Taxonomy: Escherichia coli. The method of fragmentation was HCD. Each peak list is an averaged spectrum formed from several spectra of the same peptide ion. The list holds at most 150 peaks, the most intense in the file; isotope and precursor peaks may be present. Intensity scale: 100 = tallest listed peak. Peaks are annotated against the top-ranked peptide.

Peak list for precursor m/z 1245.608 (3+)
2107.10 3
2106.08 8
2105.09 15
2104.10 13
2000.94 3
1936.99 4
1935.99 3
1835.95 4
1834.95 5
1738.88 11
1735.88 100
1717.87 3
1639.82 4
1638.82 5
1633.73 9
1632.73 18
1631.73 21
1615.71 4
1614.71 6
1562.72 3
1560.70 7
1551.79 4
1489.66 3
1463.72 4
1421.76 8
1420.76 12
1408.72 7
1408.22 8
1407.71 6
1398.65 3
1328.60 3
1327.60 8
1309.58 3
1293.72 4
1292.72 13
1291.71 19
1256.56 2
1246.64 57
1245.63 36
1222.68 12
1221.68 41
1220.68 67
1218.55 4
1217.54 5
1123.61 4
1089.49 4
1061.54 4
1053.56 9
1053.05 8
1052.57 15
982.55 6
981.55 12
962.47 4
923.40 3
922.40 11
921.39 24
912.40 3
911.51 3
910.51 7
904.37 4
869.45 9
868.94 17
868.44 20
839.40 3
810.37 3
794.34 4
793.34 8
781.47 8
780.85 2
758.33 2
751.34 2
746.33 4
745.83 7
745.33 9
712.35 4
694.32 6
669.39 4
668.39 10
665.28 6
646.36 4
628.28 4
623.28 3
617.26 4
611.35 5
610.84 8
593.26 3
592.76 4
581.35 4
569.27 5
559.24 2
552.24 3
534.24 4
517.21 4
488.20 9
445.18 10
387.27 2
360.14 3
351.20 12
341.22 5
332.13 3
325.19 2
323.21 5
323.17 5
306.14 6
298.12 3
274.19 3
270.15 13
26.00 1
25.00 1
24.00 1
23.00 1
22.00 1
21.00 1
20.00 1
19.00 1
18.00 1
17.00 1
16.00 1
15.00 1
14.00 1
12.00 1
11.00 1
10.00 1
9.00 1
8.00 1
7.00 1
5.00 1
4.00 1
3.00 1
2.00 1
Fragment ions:
ion	m/z
int PAT	270.15
y(2)	274.19
b(3)	306.14
int MEA	332.13
int PMM	360.14
y(3)	387.27
int PSME	445.18
int PMMQ	488.20
b(5)	534.24
int PAQSNA	569.27
y(5)	581.35
y(12)^2	610.84
y(12)^2 iso1	611.35
y(13)^2	646.36
b(6)	665.28
y(6)	668.39
y(6) iso1	669.39
y(7)	781.47
b(7)	793.34
b(7) iso1	794.34
y(17)^2	868.44
y(17)^2 iso1	868.94
y(17)^2 iso2	869.45
b(8)-NH3	904.37
y(8)	910.51
y(8) iso1	911.51
b(8)	921.39
b(8) iso1	922.40
b(8) iso2	923.40
y(9)	981.55
y(9) iso1	982.55
b(10)	1089.49
y(11)	1123.61
b(11)	1217.54
b(11) iso1	1218.55
y(12)	1220.68
y(12) iso1	1221.68
y(12) iso2	1222.68
y(13)	1291.71
y(13) iso1	1292.72
y(13) iso2	1293.72
y(29)^2	1407.71
y(29)^2 iso1	1408.22
y(29)^2 iso2	1408.72
y(14)	1420.76
y(14) iso1	1421.76
b(14)	1489.66
y(15)	1551.79
b(15)	1560.70
b(16)-NH3	1614.71
b(16)-NH3 iso1	1615.71
b(16)	1631.73
b(16) iso1	1632.73
b(16) iso2	1633.73
y(16)	1638.82
y(16) iso1	1639.82
y(17)-H2O	1717.87
y(17)	1735.88
y(18)	1834.95
y(18) iso1	1835.95
y(19)	1935.99
y(19) iso1	1936.99
y(21)	2104.10
y(21) iso1	2105.09
y(21) iso2	2106.08
y(21) iso3	2107.10
Rank 1: YAAPMMQQPAQSNAAAPATVPSMEAPAAAEISGHIVR (0.99)
Molecular formula: C160H256N46O51S3 | Monoisotopic mass: 3733.8015 Da | Share of listed intensity explained: 70% | Protein: Biotin carboxyl carrier protein of acetyl-CoA carboxylase (accB, P0ABD8) | Position in protein: 48-84